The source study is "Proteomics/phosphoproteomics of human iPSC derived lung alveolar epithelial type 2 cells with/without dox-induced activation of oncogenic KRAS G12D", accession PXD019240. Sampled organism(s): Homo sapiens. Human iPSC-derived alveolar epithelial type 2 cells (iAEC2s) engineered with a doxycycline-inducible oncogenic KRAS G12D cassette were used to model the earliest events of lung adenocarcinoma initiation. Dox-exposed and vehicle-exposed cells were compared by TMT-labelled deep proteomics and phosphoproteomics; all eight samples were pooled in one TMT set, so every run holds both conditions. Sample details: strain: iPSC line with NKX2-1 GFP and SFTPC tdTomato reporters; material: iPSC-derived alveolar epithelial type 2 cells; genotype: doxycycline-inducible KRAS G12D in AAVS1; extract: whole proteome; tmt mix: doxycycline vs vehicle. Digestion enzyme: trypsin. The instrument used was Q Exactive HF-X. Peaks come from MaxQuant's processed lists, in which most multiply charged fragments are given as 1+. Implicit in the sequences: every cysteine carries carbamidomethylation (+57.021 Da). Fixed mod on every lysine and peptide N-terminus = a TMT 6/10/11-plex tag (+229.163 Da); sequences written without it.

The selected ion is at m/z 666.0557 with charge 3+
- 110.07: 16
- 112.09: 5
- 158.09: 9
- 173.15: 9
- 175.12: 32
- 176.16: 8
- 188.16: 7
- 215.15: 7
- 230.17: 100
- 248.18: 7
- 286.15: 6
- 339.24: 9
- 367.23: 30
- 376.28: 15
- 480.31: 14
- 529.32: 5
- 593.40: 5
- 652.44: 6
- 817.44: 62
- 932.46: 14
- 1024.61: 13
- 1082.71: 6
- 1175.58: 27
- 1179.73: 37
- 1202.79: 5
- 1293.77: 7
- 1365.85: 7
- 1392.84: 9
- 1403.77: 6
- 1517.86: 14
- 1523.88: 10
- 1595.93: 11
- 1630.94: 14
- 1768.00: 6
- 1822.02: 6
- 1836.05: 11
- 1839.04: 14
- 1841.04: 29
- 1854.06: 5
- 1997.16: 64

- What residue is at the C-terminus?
  R = arginine.

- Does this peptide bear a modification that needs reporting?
  Yes, record deamidation on N6.

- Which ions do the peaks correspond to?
  110.07 [imm H], 112.09 [imm R-NH3], 158.09 [y1-NH3], 175.12 [y1], 230.17 [intact tag], 286.15 [y3-NH3], 339.24 [a1], 367.23 [b1], 480.31 [b2], 593.40 [b3], 817.44 [y9], 932.46 [y10], 1179.73 [b6], 1293.77 [b8], 1392.84 [b9], 1403.77 [y12], 1523.88 [b10]

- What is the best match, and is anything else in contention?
  1. HILNKN(+0.98)GGVMAVGAR, 0.99

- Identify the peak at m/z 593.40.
  The annotation at m/z 593.40 is b3, which stands for the first 3 residues (HIL), charge 1+.

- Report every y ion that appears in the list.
  y1, y9, y10 and y12.

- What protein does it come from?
  Translational activator of cytochrome c oxidase 1 (TACO1, Q9BSH4), residues 166 to 180.

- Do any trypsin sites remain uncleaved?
  Yes, 1: after K5.